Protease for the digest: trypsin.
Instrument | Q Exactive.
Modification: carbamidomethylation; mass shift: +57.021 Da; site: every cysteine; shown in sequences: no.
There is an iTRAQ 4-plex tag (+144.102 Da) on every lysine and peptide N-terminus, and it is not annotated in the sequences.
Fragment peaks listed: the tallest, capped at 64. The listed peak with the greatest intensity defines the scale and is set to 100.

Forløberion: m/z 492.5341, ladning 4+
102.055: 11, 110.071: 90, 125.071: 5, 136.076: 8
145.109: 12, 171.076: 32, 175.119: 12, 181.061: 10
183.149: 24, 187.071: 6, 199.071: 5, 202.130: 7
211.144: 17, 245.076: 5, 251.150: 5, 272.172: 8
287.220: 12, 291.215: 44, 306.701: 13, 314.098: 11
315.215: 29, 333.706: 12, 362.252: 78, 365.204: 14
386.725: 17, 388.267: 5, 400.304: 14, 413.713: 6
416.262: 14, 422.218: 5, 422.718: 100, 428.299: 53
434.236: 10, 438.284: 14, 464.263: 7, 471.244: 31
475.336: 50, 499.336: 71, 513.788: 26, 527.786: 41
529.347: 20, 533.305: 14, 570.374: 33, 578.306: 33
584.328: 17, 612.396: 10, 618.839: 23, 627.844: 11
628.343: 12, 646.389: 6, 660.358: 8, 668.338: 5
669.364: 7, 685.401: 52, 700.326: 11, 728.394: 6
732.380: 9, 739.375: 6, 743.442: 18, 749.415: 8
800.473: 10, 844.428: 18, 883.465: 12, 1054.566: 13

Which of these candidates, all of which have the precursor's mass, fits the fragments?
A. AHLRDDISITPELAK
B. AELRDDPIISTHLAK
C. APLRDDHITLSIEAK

Select B (AELRDDPIISTHLAK).

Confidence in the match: 99%
Marked peaks: {"immonium E": 102.055, "immonium H": 110.071, "cleaved tag": 145.109, "internal-PI-CO": 183.149, "internal-PI": 211.144, "internal-HL": 251.150, "y1": 291.215, "y4^2+": 306.701, "y2": 362.252, "b5^2+": 365.204, "b6-H2O^2+": 413.713, "b6^2+": 422.718, "b7^2+": 471.244, "y3": 475.336, "b8^2+": 527.786, "b9^2+": 584.328, "y4": 612.396, "b10-H2O^2+": 618.839, "b10^2+": 627.844, "b10^2+ 13C": 628.343, "b11-H2O^2+": 669.364, "y6": 800.473, "b6": 844.428, "b8": 1054.566}